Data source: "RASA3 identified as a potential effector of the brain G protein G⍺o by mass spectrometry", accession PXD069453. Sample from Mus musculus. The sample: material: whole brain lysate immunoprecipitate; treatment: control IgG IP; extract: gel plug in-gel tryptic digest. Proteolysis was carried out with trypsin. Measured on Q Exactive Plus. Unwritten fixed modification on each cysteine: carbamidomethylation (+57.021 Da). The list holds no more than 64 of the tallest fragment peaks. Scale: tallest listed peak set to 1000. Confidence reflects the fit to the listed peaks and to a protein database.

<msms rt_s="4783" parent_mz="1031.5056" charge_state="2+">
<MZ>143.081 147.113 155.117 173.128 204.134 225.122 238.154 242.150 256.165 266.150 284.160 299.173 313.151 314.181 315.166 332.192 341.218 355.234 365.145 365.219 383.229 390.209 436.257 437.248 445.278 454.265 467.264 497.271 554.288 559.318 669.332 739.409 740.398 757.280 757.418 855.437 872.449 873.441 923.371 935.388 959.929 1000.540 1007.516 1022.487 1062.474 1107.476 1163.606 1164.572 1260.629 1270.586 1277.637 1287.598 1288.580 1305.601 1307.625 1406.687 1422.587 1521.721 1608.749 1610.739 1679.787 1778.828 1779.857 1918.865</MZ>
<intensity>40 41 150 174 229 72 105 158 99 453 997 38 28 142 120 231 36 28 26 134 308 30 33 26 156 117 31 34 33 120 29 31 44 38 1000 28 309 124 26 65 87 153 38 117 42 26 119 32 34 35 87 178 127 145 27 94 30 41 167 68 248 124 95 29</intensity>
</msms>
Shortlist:
1. [Acetyl]-LQVASDENYKDPTNLQGK: medium
Peaks accounted for: {"147.113": "y1", "204.134": "y2", "332.192": "y3", "445.278": "y4", "559.318": "y5", "757.418": "y7", "872.449": "y8", "1000.540": "y9", "1163.606": "y10", "1277.637": "y11", "1406.687": "y12", "1521.721": "y13", "1608.749": "y14", "1679.787": "y15", "284.160": "b2", "383.229": "b3", "454.265": "b4", "1062.474": "b9", "1305.601": "b11", "314.181": "y3-H2O", "315.166": "y3-NH3", "739.409": "y7-H2O", "740.398": "y7-NH3", "1260.629": "y11-NH3", "266.150": "b2-H2O", "365.219": "b3-H2O", "436.257": "b4-H2O", "256.165": "a2", "355.234": "a3", "242.150": "int(LQ)", "299.173": "int(QVA)", "313.151": "int(PTN)"}